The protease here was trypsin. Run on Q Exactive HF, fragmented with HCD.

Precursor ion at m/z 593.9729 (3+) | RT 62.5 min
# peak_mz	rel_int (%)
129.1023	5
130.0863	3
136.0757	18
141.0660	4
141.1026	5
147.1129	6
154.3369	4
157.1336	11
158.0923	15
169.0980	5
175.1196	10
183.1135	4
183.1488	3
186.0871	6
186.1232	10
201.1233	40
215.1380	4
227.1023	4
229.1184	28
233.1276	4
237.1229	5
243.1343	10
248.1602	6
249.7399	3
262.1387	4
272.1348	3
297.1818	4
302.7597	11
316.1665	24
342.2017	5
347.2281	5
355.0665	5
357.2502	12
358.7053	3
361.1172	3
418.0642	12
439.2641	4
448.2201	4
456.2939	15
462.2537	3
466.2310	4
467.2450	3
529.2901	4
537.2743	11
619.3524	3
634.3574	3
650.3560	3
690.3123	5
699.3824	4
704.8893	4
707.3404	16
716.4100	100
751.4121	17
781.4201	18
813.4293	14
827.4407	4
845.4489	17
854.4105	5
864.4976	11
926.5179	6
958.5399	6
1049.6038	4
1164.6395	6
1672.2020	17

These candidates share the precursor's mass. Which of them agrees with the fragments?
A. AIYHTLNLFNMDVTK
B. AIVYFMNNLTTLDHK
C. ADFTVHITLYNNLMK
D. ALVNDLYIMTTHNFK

Choice A, AIYHTLNLFNMDVTK.

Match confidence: 0.99
Fragment annotation:
136.0757  Y immonium
707.3404  y6
813.4293  b7
157.1336  a2
147.1129  y1
926.5179  b8
248.1602  y2
129.1023  y1-H2O
854.4105  y7
347.2281  y3
690.3123  y6-NH3
699.3824  b6
462.2537  y4
130.0863  y1-NH3
467.2450  b4-H2O